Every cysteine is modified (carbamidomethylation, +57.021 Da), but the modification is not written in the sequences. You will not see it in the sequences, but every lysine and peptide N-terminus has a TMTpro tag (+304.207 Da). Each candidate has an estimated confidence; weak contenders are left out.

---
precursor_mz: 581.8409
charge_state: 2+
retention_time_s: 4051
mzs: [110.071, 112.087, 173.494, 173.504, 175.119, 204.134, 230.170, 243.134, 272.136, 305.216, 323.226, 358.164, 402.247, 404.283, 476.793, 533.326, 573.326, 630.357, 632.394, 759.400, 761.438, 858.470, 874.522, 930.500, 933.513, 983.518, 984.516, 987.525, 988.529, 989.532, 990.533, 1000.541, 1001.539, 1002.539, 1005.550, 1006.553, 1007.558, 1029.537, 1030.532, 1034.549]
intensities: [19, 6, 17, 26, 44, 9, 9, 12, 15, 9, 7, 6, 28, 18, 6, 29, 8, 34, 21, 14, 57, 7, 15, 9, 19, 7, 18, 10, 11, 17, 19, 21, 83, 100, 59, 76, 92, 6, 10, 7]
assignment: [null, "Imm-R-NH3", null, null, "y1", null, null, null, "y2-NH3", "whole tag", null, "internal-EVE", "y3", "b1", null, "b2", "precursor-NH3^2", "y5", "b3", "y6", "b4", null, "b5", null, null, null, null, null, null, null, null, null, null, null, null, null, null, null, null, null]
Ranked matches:
* VEVEINR (prob. 99%)
Chemical formula: C44[13C]7H88N12[15N]2O16; Theoretical neutral mass: 1161.6678 Da; Mass error: -0.5 ppm; Share of listed intensity explained: 31%; Bonds covered: 6 of 6; Taxon: Mus musculus; Neutral mass: 1161.667 Da

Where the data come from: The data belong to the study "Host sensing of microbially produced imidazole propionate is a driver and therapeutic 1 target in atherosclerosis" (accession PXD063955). The sample was obtained from Mus musculus. The study tests whether the microbial metabolite imidazole propionate (ImP) drives atherosclerosis through the imidazoline-1 receptor in myeloid cells. Mouse bone marrow-derived macrophages and embryonic fibroblasts were treated in vitro with or without ImP (10 µM), with or without the receptor antagonist AGN192403, for 3 h, then analysed by proteomics and phosphoproteomics. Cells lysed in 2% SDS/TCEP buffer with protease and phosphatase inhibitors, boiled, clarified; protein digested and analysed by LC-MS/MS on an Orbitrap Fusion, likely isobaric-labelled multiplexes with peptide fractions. Protease used: trypsin. Peptides were fragmented with HCD and the spectra were recorded on Orbitrap Fusion.